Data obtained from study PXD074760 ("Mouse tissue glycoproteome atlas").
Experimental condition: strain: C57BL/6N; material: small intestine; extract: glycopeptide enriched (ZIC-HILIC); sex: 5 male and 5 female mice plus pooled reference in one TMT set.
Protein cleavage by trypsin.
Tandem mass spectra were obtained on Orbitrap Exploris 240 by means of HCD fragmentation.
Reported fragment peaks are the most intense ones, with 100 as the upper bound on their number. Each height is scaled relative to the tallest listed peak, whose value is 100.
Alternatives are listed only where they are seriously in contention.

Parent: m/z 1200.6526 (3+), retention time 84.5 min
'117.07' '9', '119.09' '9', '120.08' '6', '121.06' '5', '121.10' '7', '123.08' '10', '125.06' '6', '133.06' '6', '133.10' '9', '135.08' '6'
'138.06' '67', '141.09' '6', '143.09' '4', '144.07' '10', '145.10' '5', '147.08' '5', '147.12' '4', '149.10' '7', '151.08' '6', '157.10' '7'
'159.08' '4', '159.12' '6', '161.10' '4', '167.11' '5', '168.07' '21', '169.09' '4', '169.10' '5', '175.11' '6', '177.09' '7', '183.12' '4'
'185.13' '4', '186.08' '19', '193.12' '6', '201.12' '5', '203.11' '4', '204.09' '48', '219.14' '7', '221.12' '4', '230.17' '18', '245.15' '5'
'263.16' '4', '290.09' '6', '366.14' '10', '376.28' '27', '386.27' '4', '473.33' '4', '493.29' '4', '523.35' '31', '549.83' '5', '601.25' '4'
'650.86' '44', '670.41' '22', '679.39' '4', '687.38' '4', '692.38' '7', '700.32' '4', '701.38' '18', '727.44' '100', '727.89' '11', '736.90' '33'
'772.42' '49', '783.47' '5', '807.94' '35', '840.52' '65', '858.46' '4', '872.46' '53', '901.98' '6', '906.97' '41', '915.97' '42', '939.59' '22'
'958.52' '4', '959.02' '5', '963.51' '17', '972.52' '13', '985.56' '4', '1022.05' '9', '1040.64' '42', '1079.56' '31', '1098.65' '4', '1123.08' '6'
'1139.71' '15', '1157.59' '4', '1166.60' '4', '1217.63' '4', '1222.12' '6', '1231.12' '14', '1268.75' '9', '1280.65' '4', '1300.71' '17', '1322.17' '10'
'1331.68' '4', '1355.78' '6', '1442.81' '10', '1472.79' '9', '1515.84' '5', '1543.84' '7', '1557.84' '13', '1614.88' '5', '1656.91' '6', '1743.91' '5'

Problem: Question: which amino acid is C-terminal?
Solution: Lysine, written K.

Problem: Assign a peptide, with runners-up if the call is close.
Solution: [TMT6plex]-RTGPAATTLSDTAAAESLVDSSEVTVIGFFK[TMT6plex], probability 99%

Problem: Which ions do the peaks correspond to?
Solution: 120.08 immonium F, 201.12 LS internal, 230.17 whole tag, 376.28 y1, 386.27 b1, 493.29 b8^2, 523.35 y2, 549.83 b9^2, 650.86 b11^2, 670.41 y3, 692.38 b12-H2O^2, 701.38 b12^2, 727.44 y4, 727.89 b13-H2O^2, 736.90 b13^2, 772.42 b14^2, 783.47 b6, 807.94 b15^2, 840.52 y5, 872.46 b16^2, 906.97 b17-H2O^2, 915.97 b17^2, 939.59 y6, 963.51 b18-H2O^2, 972.52 b18^2, 985.56 b8, 1022.05 b19^2, 1040.64 y7, 1079.56 b20^2, 1098.65 b9, 1123.08 b21^2, 1139.71 y8, 1157.59 b22-H2O^2, 1166.60 b22^2, 1222.12 b23-H2O^2, 1231.12 b23^2, 1268.75 y9, 1280.65 b24^2, 1300.71 b11, 1322.17 b25-H2O^2, 1355.78 y10, 1442.81 y11, 1472.79 b13, 1515.84 a14, 1543.84 b14, 1557.84 y12, 1614.88 b15, 1656.91 y13, 1743.91 b16